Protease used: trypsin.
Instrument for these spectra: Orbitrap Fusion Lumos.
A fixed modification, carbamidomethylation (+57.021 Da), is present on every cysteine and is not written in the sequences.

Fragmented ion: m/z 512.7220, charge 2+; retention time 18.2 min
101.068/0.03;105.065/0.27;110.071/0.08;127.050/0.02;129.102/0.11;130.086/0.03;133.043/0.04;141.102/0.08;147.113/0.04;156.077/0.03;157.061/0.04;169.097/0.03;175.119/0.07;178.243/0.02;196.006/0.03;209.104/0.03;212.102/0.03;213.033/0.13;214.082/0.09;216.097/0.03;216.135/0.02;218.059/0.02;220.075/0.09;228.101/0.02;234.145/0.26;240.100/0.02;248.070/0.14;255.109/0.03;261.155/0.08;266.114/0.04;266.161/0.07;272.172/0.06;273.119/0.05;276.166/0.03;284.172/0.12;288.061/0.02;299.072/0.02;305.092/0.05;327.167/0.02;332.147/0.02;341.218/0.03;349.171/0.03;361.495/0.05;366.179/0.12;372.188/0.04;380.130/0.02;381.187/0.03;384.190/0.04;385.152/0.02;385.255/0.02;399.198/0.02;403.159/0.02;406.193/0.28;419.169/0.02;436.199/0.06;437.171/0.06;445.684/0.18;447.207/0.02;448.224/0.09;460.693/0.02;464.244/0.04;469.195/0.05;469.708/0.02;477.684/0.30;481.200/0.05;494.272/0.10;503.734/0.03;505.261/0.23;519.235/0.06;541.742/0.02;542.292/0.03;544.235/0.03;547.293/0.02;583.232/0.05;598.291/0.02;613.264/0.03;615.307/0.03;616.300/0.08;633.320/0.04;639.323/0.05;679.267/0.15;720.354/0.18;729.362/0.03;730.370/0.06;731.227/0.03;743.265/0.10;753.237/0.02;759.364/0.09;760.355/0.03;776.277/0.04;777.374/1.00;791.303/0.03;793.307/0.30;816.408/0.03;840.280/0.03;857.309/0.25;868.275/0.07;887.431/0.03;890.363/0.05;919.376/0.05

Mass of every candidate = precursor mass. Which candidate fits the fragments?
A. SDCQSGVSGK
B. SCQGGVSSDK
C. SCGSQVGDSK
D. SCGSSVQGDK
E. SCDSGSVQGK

The answer is C. The b and y ions that match come to 1 for A, 5 for B, 11 for C, 6 for D and 3 for E.

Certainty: very high, 99%
Annotated peaks:
129.102,y1-H2O
130.086,y1-NH3
133.043,C(cam) immonium
147.113,y1
216.135,y2-H2O
220.075,a2
234.145,y2
248.070,b2
255.109,int. GSQ-H2O
273.119,int. GSQ
305.092,b3
332.147,y3-NH3
349.171,y3
372.188,int. GSQV
406.193,y4
460.693,y9-NH3 2+
505.261,y5
615.307,y6-H2O
616.300,y6-NH3
633.320,y6
720.354,y7
759.364,y8-H2O
777.374,y8
791.303,b8
Likely interfering peptide: APNCM[Oxidation]CTR (2+), giving b2 169.097, y1 175.119, y2 276.166, y3 436.199, y4 583.232, y5 743.265, y6 857.309